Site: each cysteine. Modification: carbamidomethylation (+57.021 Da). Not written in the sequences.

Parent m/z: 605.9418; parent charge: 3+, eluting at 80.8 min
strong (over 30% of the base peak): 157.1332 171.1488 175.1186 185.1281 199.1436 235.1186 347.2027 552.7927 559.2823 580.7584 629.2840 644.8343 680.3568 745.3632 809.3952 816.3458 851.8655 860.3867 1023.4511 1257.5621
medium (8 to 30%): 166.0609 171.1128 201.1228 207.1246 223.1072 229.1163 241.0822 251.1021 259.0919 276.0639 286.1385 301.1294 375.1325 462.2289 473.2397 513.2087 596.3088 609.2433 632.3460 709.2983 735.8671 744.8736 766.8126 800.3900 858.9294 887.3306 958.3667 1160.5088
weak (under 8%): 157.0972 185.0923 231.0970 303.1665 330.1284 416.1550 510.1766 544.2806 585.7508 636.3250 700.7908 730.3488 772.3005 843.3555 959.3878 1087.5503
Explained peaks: 175.12: y1 +R | 347.20: y3 +TA | 462.23: y4 +D | 559.28: y5 +P | 745.36: y6 +W | 860.39: y7 +D | 1023.45: y8 +Y | 1160.51: y9 +H | 580.76: y9++ | 1257.56: y10 +P | 709.30: y11++ +C | 766.81: y12++ +D | 816.35: y13++ +V | 851.87: y14++ +A | 185.13: b2 +IA | 223.11: y4-NH3++ | 843.36: y7-NH3 | 700.79: y11-NH3++ | 157.13: a2 | 171.11: int(AV) | 207.12: int(PH-CO) | 235.12: int(PH) | 276.06: int(DC) | 286.14: int(AVD) | 301.13: int(HY) | 375.13: int(VDC) | 416.16: int(HYD) | 510.18: int(DCPH) | 513.21: int(PHYD)
Peptide matches:
- IAVDCPHYDWPDTAR - 99%
Monoisotopic mass: 1814.8046 Da
Precursor error: -0.6 ppm
Explained intensity: 56%
Protein match: Adenine deaminase (ade, Q5LM18)
Species: Ruegeria pomeroyi
Precursor neutral mass: 1814.804 Da
Residues the ladder does not order: T13-A14

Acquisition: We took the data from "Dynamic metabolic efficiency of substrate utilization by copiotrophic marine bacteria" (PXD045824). Organisms in this study: Alteromonas macleodii and Ruegeria pomeroyi DSS-3. Sample details: strain: DSS-3; material: cells; medium: acetate. The peptides result from digestion with trypsin. Instrument = Orbitrap Fusion.